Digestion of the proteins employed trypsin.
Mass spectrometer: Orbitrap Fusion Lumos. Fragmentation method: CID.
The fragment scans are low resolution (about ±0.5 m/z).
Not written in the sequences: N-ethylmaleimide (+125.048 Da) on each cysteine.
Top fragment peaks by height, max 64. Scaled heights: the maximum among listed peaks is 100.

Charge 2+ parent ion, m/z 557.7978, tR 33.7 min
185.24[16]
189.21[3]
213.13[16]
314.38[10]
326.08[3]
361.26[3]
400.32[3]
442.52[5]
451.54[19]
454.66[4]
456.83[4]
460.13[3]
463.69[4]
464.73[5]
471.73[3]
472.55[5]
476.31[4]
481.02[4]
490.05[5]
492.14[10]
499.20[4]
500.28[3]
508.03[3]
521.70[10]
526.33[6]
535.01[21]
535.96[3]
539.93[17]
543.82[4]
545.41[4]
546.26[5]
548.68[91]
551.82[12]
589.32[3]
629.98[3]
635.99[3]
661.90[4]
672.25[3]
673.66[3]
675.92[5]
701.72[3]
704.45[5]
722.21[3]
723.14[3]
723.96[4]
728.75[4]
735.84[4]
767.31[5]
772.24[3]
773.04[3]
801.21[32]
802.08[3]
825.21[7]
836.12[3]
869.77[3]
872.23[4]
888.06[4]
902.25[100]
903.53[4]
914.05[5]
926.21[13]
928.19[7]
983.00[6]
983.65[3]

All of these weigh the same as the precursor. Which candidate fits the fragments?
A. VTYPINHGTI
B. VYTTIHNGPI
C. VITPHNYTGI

Option C: VITPHNYTGI. How many b and y ions match? 5 for A, 5 for B and 15 for C.

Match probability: 0.99
Ions assigned:
801.21	y_7
902.25	y_8
451.54	y_8++
213.13	b_2
825.21	b_7
926.21	b_8
492.14	b_9++
185.24	a_2
548.68	prec-H2O++
802.08	y_7 isotope